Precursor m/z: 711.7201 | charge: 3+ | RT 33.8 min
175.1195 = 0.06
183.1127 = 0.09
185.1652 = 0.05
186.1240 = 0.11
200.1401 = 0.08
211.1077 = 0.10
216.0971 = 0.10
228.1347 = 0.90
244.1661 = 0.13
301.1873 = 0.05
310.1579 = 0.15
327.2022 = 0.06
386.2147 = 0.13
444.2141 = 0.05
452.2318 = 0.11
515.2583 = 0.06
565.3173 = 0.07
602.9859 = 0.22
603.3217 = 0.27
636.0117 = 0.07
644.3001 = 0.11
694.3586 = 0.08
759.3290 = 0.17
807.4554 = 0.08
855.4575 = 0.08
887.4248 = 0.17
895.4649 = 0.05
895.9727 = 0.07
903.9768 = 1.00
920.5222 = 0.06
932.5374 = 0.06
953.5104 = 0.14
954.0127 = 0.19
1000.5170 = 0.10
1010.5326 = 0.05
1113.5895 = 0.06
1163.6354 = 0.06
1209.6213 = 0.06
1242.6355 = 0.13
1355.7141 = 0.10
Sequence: INVPK[Biotin]IEIIKDEEPNR
Estimated confidence: 0.90
Intensity explained: 82%
Backbone bonds with an ion: 14 of 15
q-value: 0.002
Observed mass: 2132.138 Da
Interpreted peaks: 903.9768: y13++, 228.1347: b2+, 603.3217: y13+++ 13C, 602.9859: y13+++, 954.0127: y14++ 13C, 887.4248: y7+, 759.3290: y6+, 953.5104: y14++, 386.2147: y3+, 1242.6355: y10+, 644.3001: y5+, 452.2318: internal-PK[Biotin], 211.1077: b2-NH3+, 1355.7141: y11+, 1000.5170: y8+, 200.1401: a2+, 855.4575: y12++, 694.3586: internal-PK[Biotin]IE, 565.3173: internal-PK[Biotin]I, 636.0117: y14+++, 895.9727: y13-NH3++ 13C, 327.2022: b3+, 1113.5895: y9+, 175.1195: y1+, 515.2583: y4+, 444.2141: y7++, 895.4649: y13-NH3++, 1010.5326: y15++

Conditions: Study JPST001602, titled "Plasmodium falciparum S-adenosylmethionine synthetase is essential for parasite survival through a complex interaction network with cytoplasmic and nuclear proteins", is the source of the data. Sample conditions: organism: Plasmodium falciparum; strain: NF54; extract: streptavidin pull-down of biotinylated proteins; method: nanoLC-MS/MS Orbitrap Exploris 480 DDA positive mode. Digest: trypsin. Frag. method: HCD.